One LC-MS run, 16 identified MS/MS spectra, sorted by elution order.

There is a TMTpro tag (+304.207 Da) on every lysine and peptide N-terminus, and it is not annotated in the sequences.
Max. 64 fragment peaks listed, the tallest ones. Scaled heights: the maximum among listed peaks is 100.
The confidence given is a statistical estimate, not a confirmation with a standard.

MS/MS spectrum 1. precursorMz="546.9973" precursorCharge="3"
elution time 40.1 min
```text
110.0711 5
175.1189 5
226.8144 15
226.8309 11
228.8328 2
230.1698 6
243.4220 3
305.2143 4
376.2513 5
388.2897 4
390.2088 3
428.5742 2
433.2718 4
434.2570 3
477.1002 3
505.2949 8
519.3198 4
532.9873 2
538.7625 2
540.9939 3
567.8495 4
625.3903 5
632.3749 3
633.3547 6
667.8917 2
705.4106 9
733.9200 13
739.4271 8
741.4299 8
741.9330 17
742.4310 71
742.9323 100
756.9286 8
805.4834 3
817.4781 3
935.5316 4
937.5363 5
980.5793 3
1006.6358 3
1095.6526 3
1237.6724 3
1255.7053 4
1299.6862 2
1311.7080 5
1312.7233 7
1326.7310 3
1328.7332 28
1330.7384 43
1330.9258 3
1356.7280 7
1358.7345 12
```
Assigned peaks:
y1 +R	175.1189
y3 +QS	390.2088
y6 +ALK	1006.6358
y7(2+) +Q	567.8495
y8(2+) +E	632.3749
b1 +A	376.2513
b2 +E	505.2949
b3 +Q	633.3547
b5 +AL	817.4781
b6(2+) +K	625.3903
y4-17	805.4834
precursor-18(3+)	540.9939
intact tag	305.2143
Call: AEQALKQSR (90%)

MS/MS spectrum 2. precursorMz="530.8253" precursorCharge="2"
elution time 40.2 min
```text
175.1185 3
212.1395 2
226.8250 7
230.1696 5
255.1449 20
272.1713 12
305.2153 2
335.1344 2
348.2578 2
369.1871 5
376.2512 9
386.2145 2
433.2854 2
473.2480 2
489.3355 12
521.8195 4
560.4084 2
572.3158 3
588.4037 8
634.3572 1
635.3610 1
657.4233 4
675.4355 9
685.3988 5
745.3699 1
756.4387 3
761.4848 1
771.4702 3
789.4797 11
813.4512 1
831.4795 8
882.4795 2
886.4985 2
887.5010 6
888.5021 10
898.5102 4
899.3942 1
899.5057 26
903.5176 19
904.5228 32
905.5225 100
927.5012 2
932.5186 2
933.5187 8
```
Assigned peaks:
y1 +R	175.1185
y2 +P	272.1713
y3 +N	386.2145
y4 +S	473.2480
y5 +V	572.3158
y6 +L	685.3988
b1 +A	376.2512
b2 +L	489.3355
b3 +V	588.4037
b4 +S	675.4355
b5 +N	789.4797
y2-17	255.1449
y3-17	369.1871
b4-18	657.4233
b5-18	771.4702
a1	348.2578
a3	560.4084
a5	761.4848
precursor-18(2+)	521.8195
intact tag	305.2153
Call: ALVSNPR (99%)

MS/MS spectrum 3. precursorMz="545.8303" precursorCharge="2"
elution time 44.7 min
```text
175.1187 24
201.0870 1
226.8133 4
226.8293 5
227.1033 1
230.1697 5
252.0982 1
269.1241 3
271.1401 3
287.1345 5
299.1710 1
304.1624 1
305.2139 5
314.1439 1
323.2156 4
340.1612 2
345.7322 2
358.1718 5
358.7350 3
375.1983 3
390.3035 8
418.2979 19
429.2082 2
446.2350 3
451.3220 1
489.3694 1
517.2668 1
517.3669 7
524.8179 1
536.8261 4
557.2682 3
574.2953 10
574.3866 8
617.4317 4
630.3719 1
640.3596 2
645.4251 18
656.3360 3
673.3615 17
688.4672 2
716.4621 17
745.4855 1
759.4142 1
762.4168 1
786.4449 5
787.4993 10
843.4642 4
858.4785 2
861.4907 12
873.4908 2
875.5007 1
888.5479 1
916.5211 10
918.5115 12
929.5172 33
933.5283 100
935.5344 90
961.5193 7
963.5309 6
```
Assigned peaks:
y1 +R	175.1187
y2 +E	304.1624
y3 +A	375.1983
y4 +A	446.2350
y5 +A	517.2668
y6 +G	574.2953
y7 +V	673.3615
b1 +L	418.2979
b2 +V	517.3669
b3 +G	574.3866
b4 +A	645.4251
b5 +A	716.4621
b6 +A	787.4993
y2-17	287.1345
y3-17	358.1718
y4-17	429.2082
y6-17	557.2682
y7-17	656.3360
a1	390.3035
a2	489.3694
a4	617.4317
a5	688.4672
precursor-18(2+)	536.8261
internal-GAAA	271.1401
internal-VGAA	299.1710
intact tag	305.2139
Call: LVGAAAER (99%)

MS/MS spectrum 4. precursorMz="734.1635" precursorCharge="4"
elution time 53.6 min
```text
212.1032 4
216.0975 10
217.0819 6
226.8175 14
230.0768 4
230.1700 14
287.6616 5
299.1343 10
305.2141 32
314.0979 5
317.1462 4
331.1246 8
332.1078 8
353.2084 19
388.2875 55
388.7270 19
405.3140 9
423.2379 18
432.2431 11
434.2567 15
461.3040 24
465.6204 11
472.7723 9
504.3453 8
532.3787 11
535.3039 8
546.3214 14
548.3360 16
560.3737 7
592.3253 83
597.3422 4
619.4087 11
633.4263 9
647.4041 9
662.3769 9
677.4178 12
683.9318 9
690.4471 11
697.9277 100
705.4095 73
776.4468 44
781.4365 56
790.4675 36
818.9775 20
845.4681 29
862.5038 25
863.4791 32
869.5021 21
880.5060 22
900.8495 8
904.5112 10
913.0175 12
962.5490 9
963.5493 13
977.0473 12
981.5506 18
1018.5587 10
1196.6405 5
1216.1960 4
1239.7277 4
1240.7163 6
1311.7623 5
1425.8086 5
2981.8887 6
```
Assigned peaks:
y4	781.4365
y5 +V	880.5060
y6 +T	981.5506
y8 +SQ	1196.6405
b1 +E	434.2567
b2 +T	535.3039
b3 +G	592.3253
b4 +I	705.4095
b5 +A	776.4468
b6 +S	863.4791
b7 +V	962.5490
b8(2+) +K	697.9277
b10(2+) +AN	790.4675
b11(2+) +G	818.9775
b12(2+) +T	869.5021
b13(2+) +S	913.0175
b14(2+) +Q	977.0473
b17(3+) +TVK	862.5038
b18(3+) +D	900.8495
y2-18	216.0975
y2-17	217.0819
y3-18	331.1246
y3-17	332.1078
y5-17(2+)	432.2431
y6-18	963.5493
b6-18	845.4681
b13-17(2+)	904.5112
b15-18(2+)	1018.5587
a4	677.4178
internal-DN	230.0768
internal-TSQ-18	299.1343
internal-TSQ	317.1462
internal-KA	504.3453
internal-VK	532.3787
internal-KD	548.3360
internal-SVK	619.4087
internal-TVK	633.4263
internal-VKD	647.4041
internal-KDN	662.3769
internal-ASVK	690.4471
intact tag	305.2141
Call: ETGIASVKANGTSQTVKDNT (99%)

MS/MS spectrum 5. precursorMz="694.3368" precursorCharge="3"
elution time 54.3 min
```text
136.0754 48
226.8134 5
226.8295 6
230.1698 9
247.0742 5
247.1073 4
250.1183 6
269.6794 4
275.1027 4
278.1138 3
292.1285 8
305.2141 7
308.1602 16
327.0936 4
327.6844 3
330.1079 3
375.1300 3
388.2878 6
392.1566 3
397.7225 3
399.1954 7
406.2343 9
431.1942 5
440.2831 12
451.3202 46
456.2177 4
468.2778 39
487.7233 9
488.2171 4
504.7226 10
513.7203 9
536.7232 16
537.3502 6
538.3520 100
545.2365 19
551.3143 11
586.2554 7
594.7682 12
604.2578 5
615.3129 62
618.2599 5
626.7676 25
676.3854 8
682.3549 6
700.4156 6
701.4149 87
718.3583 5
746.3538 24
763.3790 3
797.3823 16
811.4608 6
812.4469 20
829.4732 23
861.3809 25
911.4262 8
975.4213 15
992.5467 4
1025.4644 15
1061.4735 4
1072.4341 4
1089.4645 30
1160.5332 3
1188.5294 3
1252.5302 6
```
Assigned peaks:
y1 +K	451.3202
y2 +S	538.3520
y2(2+)	269.6794
y3 +Y	701.4149
y4 +Q	829.4732
b1 +Y	468.2778
b2 +M(+15.99)	615.3129
b3 +M	746.3538
b4 +D	861.3809
b5 +N	975.4213
b6 +N	1089.4645
b7 +Y	1252.5302
y4-18	811.4608
y4-17	812.4469
y4-18(2+)	406.2343
b2-64	551.3143
b3-64	682.3549
b4-64	797.3823
b5-64	911.4262
b6-64	1025.4644
b6-17	1072.4341
b7-64	1188.5294
a1	440.2831
a3	718.3583
a6	1061.4735
internal-MD	247.0742
internal-NY-28	250.1183
internal-NY	278.1138
internal-YQ	292.1285
internal-NNY	392.1566
imm Y	136.0754
intact tag	305.2141
Call: YM(+15.99)MDNNYQYSK (99%)

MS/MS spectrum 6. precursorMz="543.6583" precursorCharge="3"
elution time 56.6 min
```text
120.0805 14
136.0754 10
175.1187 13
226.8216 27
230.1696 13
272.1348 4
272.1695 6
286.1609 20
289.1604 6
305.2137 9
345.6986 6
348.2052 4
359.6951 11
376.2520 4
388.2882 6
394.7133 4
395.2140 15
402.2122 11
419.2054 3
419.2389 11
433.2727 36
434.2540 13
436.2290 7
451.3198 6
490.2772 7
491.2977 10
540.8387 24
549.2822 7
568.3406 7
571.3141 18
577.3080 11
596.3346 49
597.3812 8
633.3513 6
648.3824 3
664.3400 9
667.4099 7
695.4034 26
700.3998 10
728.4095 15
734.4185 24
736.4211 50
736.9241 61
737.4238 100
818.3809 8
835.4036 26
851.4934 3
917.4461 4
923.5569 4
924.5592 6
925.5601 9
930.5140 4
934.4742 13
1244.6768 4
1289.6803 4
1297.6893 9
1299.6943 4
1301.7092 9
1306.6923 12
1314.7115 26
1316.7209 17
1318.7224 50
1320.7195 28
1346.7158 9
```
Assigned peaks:
y1 +R	175.1187
y3 +GG	289.1604
y4 +F	436.2290
y6 +VI	648.3824
b1 +E	434.2540
b2 +D	549.2822
b3(2+) +K	491.2977
b4(2+) +V	540.8387
b5(2+) +I	597.3812
y3-17	272.1348
y4-17	419.2054
imm F	120.0805
intact tag	305.2137
Call: EDKVIFGGR (90%)
Further peaks fit a co-eluting peptide: QYVVGNSSAPFR, 3+, precursor 543.63. Ions: y3 419.2389, y4 490.2772, y5 577.3080, b2 596.3346, y6 664.3400, b3 695.4034, y8 835.4036, b5 851.4934, y9 934.4742

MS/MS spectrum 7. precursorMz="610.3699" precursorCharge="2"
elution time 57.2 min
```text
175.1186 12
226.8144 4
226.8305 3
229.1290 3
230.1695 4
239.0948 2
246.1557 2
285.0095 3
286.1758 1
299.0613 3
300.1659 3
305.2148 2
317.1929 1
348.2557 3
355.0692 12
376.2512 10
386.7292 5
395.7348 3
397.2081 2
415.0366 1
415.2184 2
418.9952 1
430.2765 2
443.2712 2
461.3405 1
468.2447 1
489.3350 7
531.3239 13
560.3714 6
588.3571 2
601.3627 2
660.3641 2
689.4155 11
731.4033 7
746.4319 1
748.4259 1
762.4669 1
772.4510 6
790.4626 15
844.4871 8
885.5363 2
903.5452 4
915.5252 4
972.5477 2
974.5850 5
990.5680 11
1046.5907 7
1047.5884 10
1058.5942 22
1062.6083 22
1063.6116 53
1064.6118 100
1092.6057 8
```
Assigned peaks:
y1 +R	175.1186
y2 +A	246.1557
y3 +A	317.1929
y4 +L	430.2765
y5 +T	531.3239
y6 +E	660.3641
y7 +A	731.4033
y8 +I	844.4871
b1 +A	376.2512
b2 +I	489.3350
b3 +A	560.3714
b4 +E	689.4155
b5 +T	790.4626
b6 +L	903.5452
b7 +A	974.5850
y2-17	229.1290
y3-17	300.1659
b5-18	772.4510
b6-18	885.5363
a1	348.2557
a2	461.3405
a5	762.4669
precursor-18(2+)	601.3627
internal-TLA	286.1758
internal-IAET	415.2184
intact tag	305.2148
Call: AIAETLAAR (99%)

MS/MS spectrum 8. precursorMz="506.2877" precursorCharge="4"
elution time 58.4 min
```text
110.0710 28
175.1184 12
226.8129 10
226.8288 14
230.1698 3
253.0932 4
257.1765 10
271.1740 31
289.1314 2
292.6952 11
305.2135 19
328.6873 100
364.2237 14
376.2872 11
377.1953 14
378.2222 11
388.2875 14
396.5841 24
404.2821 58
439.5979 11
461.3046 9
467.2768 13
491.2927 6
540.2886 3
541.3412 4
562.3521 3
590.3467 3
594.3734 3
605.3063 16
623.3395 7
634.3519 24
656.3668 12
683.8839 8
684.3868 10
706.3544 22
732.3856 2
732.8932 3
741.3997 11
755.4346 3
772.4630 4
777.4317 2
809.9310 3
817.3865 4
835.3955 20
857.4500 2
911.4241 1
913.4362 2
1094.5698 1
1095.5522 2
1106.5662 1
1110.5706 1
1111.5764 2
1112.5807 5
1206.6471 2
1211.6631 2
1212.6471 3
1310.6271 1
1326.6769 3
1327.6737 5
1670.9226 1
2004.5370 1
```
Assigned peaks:
y1 +R	175.1184
y3 +AM	377.1953
y5 +VE	605.3063
y6 +T	706.3544
y7 +E	835.3955
y8(2+) +K	634.3519
y9(2+) +V	683.8839
y10(2+) +D	741.3997
y11(2+) +H	809.9310
y11(3+)	540.2886
b1 +V	404.2821
b2 +H	541.3412
b2(2+)	271.1740
b3 +D	656.3668
b3(2+)	328.6873
b4 +V	755.4346
b4(2+)	378.2222
b5(2+) +K	594.3734
b5(3+)	396.5841
b6(3+) +E	439.5979
y2-17	289.1314
y7-18	817.3865
y10-17(2+)	732.8932
a1	376.2872
internal-HD	253.0932
internal-KE	562.3521
imm H	110.0710
intact tag	305.2135
y9(2+) isotope	684.3868
Call: VHDVKETVEAMR (99%)

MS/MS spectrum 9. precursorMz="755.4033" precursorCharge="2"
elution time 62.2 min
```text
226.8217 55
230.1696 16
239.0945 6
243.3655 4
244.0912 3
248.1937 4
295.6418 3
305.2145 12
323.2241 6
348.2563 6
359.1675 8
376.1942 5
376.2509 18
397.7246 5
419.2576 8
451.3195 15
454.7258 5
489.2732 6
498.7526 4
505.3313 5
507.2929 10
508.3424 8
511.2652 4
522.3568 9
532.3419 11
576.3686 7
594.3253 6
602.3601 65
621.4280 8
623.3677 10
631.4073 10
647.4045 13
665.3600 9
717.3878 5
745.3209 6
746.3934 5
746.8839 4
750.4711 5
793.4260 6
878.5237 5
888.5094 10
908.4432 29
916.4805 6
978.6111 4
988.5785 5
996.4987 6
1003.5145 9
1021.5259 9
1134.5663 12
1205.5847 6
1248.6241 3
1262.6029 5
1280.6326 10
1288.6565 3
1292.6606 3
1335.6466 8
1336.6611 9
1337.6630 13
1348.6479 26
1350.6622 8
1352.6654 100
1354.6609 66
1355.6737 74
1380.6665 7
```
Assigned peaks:
y3 +NSR	376.1942
y4 +L	489.2732
y5 +L	602.3601
y6 +D	717.3878
y8 +AQ	916.4805
y9 +S	1003.5145
y10 +M	1134.5663
b1 +A	376.2509
b2 +M	507.2929
b3 +S	594.3253
b4 +A	665.3600
b5 +Q	793.4260
b6 +D	908.4432
b7 +L	1021.5259
y3-17	359.1675
a1	348.2563
precursor-18(2+)	746.3934
precursor-17(2+)	746.8839
intact tag	305.2145
Call: AMSAQDLLNSR (99%)

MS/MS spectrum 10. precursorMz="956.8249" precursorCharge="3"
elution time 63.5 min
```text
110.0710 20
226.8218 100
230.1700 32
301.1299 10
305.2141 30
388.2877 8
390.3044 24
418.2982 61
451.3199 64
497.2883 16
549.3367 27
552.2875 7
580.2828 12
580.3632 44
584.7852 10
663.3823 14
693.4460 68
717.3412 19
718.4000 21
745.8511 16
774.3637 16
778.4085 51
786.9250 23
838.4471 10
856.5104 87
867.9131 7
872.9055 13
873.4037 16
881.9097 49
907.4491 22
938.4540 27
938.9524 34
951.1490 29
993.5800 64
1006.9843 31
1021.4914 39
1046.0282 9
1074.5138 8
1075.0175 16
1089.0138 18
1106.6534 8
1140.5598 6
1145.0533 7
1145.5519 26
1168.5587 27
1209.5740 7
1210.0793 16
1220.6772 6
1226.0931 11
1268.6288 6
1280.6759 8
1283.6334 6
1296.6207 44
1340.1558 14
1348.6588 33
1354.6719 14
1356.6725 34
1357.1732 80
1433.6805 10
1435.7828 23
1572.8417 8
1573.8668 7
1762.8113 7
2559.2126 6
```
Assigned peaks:
y1 +K	451.3199
y2 +E	580.3632
y3 +L	693.4460
y4 +Y	856.5104
y5(2+) +H	497.2883
y6 +I	1106.6534
y10	1435.7828
y10(2+)	718.4000
y11 +H	1572.8417
y11(2+)	786.9250
y15(2+)	1046.0282
y18(2+) +MND	1226.0931
b1 +I	418.2982
b2 +M	549.3367
b3 +N	663.3823
b4 +D	778.4085
b5 +E	907.4491
b6 +N	1021.4914
b7 +F	1168.5587
b8 +Q	1296.6207
b9 +H	1433.6805
b9(2+)	717.3412
b10(2+) +G	745.8511
b11(2+) +G	774.3637
b13 +TN	1762.8113
b13(2+)	881.9097
b14(2+) +I	938.4540
b15(2+) +H	1006.9843
b17(2+) +YL	1145.0533
b18(2+) +E	1209.5740
b13-18(2+)	872.9055
b13-17(2+)	873.4037
a1	390.3044
a7	1140.5598
a8	1268.6288
precursor-17(3+)	951.1490
internal-HY	301.1299
imm H	110.0710
intact tag	305.2141
b14(2+) isotope	938.9524
b18(2+) isotope	1210.0793
Call: IMNDENFQHGGTNIHYLEK (99%)

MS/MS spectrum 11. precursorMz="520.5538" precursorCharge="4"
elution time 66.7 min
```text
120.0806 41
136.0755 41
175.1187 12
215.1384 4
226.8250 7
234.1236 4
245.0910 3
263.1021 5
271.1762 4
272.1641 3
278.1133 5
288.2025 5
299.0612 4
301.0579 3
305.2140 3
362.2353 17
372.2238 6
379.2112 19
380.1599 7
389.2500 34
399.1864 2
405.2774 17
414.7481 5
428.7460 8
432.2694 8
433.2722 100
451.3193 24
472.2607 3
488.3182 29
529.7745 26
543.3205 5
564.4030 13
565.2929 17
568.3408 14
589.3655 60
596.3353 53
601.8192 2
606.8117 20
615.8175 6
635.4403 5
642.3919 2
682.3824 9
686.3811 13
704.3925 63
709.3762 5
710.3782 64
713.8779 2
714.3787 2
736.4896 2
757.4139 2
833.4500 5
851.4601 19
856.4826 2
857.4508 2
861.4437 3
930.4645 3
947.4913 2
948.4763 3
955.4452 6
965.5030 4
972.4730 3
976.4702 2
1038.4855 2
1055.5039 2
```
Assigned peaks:
y1 +K	451.3193
y2 +L	564.4030
y3 +A	635.4403
y4 +T	736.4896
b2 +TH	543.3205
b2(2+)	272.1641
b3 +V	642.3919
b4 +D	757.4139
b4(2+)	379.2112
b5 +V	856.4826
b5(2+)	428.7460
b6(2+) +S	472.2607
b7(2+) +D	529.7745
b8(2+) +A	565.2929
b9(2+) +T	615.8175
b9-18(2+)	606.8117
b11-18(2+)	713.8779
intact tag	305.2140
b11-18(2+) isotope	714.3787
Call: THVDVSDATLTALK (99%)
Further peaks fit a co-eluting peptide: GAYNFDTVTLR, 3+, precursor 520.95. Ions: y1 175.1187, y2 288.2025, y3 389.2500, b2 433.2722, y4 488.3182, y5 589.3655, b3 596.3353, y6 704.3925, b4 710.3782, y7 851.4601, b5 857.4508, y8 965.5030, b6 972.4730

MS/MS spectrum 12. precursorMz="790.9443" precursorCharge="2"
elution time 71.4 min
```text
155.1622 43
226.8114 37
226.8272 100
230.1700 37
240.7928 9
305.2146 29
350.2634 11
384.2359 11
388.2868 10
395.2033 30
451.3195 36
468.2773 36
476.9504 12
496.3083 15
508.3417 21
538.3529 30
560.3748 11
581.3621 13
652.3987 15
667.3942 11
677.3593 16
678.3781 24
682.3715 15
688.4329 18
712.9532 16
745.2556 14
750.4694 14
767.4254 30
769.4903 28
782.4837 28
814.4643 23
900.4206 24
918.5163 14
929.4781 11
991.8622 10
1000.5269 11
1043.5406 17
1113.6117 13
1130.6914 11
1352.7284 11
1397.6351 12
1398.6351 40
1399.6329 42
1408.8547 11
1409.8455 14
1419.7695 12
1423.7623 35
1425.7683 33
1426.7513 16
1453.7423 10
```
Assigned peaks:
y1 +K	451.3195
y2 +S	538.3529
y3 +E	667.3942
y4 +F	814.4643
y6 +AD	1000.5269
y7 +L	1113.6117
b1 +Y	468.2773
b2 +L	581.3621
b3 +A	652.3987
b4 +D	767.4254
b6 +FE	1043.5406
intact tag	305.2146
Call: YLADFESK (99%)

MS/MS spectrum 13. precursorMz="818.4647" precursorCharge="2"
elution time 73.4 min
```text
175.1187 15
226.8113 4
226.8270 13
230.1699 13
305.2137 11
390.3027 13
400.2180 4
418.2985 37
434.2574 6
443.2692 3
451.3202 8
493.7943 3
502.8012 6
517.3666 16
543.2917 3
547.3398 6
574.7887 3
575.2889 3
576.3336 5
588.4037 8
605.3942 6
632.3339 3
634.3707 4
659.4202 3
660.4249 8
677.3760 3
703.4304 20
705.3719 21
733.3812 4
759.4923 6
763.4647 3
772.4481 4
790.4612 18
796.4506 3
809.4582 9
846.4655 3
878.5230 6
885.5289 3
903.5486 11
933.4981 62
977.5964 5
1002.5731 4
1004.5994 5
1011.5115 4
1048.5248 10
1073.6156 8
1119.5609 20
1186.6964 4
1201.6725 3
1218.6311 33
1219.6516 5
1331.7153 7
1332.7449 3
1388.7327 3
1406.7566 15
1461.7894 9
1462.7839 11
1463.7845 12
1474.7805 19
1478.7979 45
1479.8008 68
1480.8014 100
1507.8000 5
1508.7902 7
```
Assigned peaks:
y1 +R	175.1187
y5	632.3339
y6 +T	733.3812
y7 +I	846.4655
y8 +S	933.4981
y9 +D	1048.5248
y10 +A	1119.5609
y11 +V	1218.6311
b1 +L	418.2985
b2 +V	517.3666
b3 +A	588.4037
b4 +D	703.4304
b5 +S	790.4612
b6 +I	903.5486
b7 +T	1004.5994
y3-17	400.2180
b5-18	772.4481
b6-18	885.5289
b8-18	1073.6156
b9-18	1201.6725
a1	390.3027
precursor-18(2+)	809.4582
intact tag	305.2137
Call: LVADSITSQLER (99%)
Further peaks fit a co-eluting peptide: ELIVNEALK, 2+, precursor 819.01. Ions: y1 451.3202, b2 547.3398, b3 660.4249, b4 759.4923, y5 878.5230, y6 977.5964, b6 1002.5731, b8 1186.6964

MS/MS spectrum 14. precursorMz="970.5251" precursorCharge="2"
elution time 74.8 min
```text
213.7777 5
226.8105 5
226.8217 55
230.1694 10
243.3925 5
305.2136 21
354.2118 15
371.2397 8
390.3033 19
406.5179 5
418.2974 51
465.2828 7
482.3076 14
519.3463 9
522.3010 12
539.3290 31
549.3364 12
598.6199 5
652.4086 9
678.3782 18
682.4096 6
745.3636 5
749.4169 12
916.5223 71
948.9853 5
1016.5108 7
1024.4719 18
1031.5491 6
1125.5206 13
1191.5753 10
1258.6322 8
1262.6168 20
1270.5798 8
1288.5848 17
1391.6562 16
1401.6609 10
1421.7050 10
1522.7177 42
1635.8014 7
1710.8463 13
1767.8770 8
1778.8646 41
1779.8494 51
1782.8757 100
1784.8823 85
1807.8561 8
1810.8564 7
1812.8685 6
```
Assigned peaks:
y4	482.3076
y8	1016.5108
y10 +LE	1258.6322
y11 +Y	1421.7050
b1 +I	418.2974
b2 +T	519.3463
b3 +Y	682.4096
y4-17	465.2828
b11-17	1635.8014
a1	390.3033
intact tag	305.2136
Call: ITYLEQENYPPLR (90%)

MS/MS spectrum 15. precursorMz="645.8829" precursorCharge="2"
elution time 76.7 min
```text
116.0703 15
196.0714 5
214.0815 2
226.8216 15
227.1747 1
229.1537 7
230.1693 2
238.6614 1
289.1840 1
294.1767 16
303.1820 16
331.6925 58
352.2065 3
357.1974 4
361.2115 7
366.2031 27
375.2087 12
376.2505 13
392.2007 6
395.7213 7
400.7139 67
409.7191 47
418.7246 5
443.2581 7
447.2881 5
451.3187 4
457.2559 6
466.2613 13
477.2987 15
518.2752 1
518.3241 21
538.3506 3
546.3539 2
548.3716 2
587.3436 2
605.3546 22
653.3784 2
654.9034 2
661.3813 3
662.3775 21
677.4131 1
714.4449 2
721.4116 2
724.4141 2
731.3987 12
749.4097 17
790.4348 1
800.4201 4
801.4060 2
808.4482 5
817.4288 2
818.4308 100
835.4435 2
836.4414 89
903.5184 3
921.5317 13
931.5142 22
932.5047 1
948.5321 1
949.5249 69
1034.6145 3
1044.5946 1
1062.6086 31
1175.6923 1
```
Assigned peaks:
y1 +P	116.0703
y2 +I	229.1537
b1 +A	376.2505
b2 +T	477.2987
b3 +Q	605.3546
b4 +G	662.3775
b5 +S	749.4097
b6 +S	836.4414
b7 +L	949.5249
b8 +L	1062.6086
b9 +I	1175.6923
b3-18	587.3436
b5-18	731.3987
b6-18	818.4308
b7-18	931.5142
b7-17	932.5047
b8-18	1044.5946
a5	721.4116
a6	808.4482
a7	921.5317
a8	1034.6145
internal-LL	227.1747
Call: ATQGSSLLIP (99%)

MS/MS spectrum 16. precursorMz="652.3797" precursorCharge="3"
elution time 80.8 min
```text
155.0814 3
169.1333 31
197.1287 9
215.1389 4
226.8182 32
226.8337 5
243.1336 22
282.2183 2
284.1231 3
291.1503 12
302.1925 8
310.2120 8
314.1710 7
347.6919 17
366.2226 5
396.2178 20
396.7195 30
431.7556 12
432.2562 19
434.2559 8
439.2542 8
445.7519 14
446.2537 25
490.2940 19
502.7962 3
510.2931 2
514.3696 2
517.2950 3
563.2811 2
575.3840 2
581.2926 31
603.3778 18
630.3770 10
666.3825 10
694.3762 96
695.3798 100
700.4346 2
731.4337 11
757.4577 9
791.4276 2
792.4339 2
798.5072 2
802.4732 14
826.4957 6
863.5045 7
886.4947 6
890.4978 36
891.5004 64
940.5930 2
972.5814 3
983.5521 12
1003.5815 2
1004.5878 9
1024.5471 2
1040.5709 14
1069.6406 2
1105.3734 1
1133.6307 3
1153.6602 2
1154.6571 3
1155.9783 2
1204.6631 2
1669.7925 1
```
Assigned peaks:
y4	514.3696
y6 +GE	700.4346
y7 +G	757.4577
y8 +E	886.4947
y9 +P	983.5521
y10 +G	1040.5709
y11 +L	1153.6602
b2 +NA	490.2940
b3 +L	603.3778
b4 +Q	731.4337
b5 +A	802.4732
b7 +LG	972.5814
b8 +P	1069.6406
a3	575.3840
y11 isotope	1154.6571
Call: NALQALGPEGGEIILR (90%)

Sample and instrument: The protease used was trypsin. Instrument = Orbitrap Fusion Lumos.